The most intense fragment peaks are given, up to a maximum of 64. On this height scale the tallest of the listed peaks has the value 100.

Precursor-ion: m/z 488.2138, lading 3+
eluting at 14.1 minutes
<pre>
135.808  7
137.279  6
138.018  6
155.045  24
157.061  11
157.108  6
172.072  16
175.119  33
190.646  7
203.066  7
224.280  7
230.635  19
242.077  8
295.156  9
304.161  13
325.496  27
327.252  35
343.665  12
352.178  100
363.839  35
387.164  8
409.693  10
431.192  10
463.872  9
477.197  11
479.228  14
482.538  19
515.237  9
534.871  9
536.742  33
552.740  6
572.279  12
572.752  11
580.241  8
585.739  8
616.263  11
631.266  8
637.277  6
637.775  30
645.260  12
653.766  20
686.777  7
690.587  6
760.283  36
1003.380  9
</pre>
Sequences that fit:
1. GNSDDRDNERER (98%)
Formula: C53H87N23O26
Monoisotopic mass: 1461.6193 Da
Error: +0.2 ppm
Bond coverage: 7 of 11
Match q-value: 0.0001
Taxon: Mus musculus
Marked peaks:
352.18	y5 2+
760.28	b7
536.74	y8-NH3 2+
175.12	y1
637.78	y10-NH3 2+
155.05	b2-NH3
482.54	p-NH3 3+
230.64	y3 2+
172.07	b2
479.23	y7-NH3 2+
304.16	y2
645.26	b6
572.28	y4-NH3
343.67	y5-NH3 2+
409.69	y6 2+
431.19	y10 3+
295.16	y4 2+
580.24	b10 2+
387.16	int DDR
242.08	b3-NH3
203.07	int SD
637.28	y10-H2O 2+
157.11	y1-H2O

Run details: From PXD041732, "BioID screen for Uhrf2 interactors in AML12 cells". The sample was prepared from Mus musculus. Digestion enzyme: trypsin. The instrument in this experiment was Q Exactive HF.